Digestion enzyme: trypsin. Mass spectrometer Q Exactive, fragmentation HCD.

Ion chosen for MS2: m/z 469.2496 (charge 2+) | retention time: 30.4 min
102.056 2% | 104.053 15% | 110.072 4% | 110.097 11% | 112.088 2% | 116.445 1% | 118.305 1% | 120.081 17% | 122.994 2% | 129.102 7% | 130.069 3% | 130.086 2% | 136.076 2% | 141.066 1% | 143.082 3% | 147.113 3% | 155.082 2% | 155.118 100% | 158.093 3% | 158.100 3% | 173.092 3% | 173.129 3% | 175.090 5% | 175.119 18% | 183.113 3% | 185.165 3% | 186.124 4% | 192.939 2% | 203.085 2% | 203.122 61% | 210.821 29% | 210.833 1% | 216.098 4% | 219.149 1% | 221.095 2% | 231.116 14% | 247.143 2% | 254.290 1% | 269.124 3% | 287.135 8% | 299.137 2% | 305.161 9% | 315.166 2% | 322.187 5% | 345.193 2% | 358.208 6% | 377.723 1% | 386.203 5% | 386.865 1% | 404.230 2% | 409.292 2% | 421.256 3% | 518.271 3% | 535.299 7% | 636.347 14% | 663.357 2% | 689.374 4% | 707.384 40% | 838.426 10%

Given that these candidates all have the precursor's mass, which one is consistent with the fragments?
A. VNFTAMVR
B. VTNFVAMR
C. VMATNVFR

VMATNVFR (C).

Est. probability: 99%
Assigned peaks: Imm-M 104.053, Imm-R-17 112.088, Imm-F 120.081, internal-AT-18 155.082, y1-17 158.093, internal-AT 173.092, internal-MA-28 175.090, y1 175.119, internal-MA 203.085, a2 203.122, internal-TN 216.098, internal-VF-28 219.149, b2 231.116, internal-VF 247.143, internal-ATN-18 269.124, internal-ATN 287.135, y2-17 305.161, internal-TNV 315.166, y2 322.187, y6-18^2+ 345.193, internal-ATNV 386.203, y3-17 404.230, y3 421.256, y4-17 518.271, y4 535.299, y5 636.347, y6-18 689.374, y6 707.384, y7 838.426